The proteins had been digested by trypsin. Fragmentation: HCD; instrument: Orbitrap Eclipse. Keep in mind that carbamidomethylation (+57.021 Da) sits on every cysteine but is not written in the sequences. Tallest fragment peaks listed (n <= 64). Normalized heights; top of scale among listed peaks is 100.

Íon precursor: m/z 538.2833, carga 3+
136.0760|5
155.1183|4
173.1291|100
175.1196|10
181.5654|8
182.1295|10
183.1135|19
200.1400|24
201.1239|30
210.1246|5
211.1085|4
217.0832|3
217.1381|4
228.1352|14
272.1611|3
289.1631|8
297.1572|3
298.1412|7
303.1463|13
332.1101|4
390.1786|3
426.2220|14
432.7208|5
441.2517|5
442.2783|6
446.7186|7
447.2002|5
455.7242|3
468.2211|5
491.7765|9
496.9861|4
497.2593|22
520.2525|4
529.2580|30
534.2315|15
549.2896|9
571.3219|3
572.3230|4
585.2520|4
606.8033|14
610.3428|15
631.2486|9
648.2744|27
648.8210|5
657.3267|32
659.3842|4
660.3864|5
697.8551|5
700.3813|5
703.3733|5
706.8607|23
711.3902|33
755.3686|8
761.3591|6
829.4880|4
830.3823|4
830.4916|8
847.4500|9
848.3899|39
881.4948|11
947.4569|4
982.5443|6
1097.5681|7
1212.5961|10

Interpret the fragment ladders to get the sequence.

The precursor at m/z 538.2833 with charge 3+ has a neutral mass of 1611.828 Da.

y series, read from the C-terminus, starting from water plus a proton (19.018):
y1 175.1196: +156.1018 = R
y2 289.1631: +114.0435 = N
y3 426.2220: +137.0589 = H
y4 497.2593: +71.0373 = A
y5 610.3428: +113.0835 = L/I
y6 711.3902: +101.0474 = T
y 881.4948: +170.1046 = tentatively A + V, or G + L/I, order unknown
y 982.5443: +101.0495 = T
y 1097.5681: +115.0238 = D
y 1212.5961: +115.0280 = D
From the end of the y ladder to the whole peptide (MH+): 400.24 = a gap, left open

Putting the steps together: (400.24 Da)DDT(170.1046 Da)TLAHNR. This is not a full sequence. L = Leu or Ile.

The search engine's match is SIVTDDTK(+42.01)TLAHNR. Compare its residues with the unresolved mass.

400.24 Da is SIVT, whose residues add up to 400.232.
170.1046 Da is K(+42.01), whose residues add up to 170.106.
The peptide's calculated mass is 1611.822 Da.

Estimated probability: 99%
Marked peaks: 175.1196 is y1; 289.1631 is y2; 426.2220 is y3; 497.2593 is y4; 610.3428 is y5; 711.3902 is y6; 881.4948 is y7; 441.2517 is y7++; 982.5443 is y8; 491.7765 is y8++; 1097.5681 is y9; 549.2896 is y9++; 1212.5961 is y10; 606.8033 is y10++; 657.3267 is y11++; 706.8607 is y12++; 201.1239 is b2; 697.8551 is y12-H2O++; 183.1135 is b2-H2O; 173.1291 is a2; 217.0832 is int TD; 272.1611 is int TK(+42.01); 332.1101 is int TDD